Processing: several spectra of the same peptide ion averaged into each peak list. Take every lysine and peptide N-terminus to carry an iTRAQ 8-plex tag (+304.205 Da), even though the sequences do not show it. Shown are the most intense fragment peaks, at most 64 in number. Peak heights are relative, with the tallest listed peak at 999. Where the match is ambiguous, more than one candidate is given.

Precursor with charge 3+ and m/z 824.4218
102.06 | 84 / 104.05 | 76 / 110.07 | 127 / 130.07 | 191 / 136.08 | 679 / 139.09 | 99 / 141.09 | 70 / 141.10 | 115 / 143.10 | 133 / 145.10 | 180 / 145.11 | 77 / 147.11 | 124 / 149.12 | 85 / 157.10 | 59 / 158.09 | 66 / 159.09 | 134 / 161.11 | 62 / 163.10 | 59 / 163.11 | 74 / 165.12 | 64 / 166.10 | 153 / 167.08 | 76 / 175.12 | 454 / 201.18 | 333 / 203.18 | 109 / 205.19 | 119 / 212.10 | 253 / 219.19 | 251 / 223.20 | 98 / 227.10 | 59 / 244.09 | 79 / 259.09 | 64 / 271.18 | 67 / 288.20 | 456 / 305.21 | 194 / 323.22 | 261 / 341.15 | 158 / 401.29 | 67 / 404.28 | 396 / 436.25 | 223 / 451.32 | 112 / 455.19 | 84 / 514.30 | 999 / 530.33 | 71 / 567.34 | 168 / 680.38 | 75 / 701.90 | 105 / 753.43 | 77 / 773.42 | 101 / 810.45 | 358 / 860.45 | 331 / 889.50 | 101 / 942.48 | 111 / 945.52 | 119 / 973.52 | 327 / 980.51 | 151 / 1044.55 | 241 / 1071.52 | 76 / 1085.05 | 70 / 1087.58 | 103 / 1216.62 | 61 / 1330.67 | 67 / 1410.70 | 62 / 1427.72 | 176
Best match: VYWGYAPNENLSNEELIR 0.99
Chemical formula: C105[13C]7H167N28[15N]O34 | Intensity explained: 52% | From protein: Methionine synthase (metH, P13009) | Protein positions: 1110-1127 | Protein's organism: Escherichia coli | Residues the ladder does not order: N10-L11, N13-E14
Peak identities:
mz,ion
102.06,imm(E)
136.08,imm(Y)
158.09,y1-NH3
159.09,imm(W)
175.12,y1
212.10,internal-PN
244.09,internal-NE
259.09,internal-EE
271.18,y2-NH3
288.20,y2
305.21,whole tag
341.15,internal-PNE
401.29,y3
404.28,b1
455.19,internal-PNEN
530.33,y4
567.34,b2
753.43,b3
773.42,y6
810.45,b4
860.45,y7
945.52,a5
973.52,b5
1044.55,b6
1087.58,y9
1216.62,y10
1330.67,y11
1410.70,y12-NH3
1427.72,y12

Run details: Sample organism: Escherichia coli. Peptide fragmentation: HCD.